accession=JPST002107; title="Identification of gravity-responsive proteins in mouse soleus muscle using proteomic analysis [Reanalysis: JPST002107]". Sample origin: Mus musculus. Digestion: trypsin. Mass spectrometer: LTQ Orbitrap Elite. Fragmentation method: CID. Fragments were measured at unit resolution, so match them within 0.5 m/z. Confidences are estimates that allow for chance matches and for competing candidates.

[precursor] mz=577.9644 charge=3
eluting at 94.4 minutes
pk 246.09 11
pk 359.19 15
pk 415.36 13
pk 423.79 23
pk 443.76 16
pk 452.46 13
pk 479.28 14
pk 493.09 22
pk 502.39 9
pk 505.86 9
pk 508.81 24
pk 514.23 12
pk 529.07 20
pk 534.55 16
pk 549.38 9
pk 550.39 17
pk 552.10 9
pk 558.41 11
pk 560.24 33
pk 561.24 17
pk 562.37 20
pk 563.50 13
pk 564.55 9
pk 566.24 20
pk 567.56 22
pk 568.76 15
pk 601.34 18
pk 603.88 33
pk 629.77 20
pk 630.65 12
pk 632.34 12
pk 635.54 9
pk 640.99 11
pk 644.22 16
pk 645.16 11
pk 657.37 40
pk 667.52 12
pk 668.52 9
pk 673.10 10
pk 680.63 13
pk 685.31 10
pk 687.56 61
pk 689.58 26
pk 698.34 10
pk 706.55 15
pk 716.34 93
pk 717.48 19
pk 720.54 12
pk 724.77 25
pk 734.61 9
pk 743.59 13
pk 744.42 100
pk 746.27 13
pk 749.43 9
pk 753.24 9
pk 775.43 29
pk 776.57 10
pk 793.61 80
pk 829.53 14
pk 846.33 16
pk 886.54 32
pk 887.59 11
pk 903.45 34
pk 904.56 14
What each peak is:
m/z 716.34: y6
m/z 793.61: b14^2
m/z 687.56: b12^2
m/z 903.45: b8
m/z 886.54: y8
m/z 775.43: b6
m/z 508.81: b9^2
m/z 423.79: b7^2
m/z 566.24: b10^2
m/z 717.48: y6 M+1
m/z 601.34: y5
m/z 644.22: b5
m/z 846.33: b7
m/z 359.19: y3
m/z 479.28: y9^2
m/z 829.53: y7
m/z 904.56: b8 M+1
m/z 452.46: b8^2
m/z 246.09: y2
m/z 887.59: y8 M+1
m/z 776.57: b6 M+1
Putative peptide: (cam)-NLTEEMAGLDEIIVK
Assignment confidence: 0.50
Lower-ranked matches: NLTEE(cam)MAGLDEIIVK [0.10]; NLTE(cam)EMAGLDEIIVK [0.10]
Observed mass: 1730.871 Da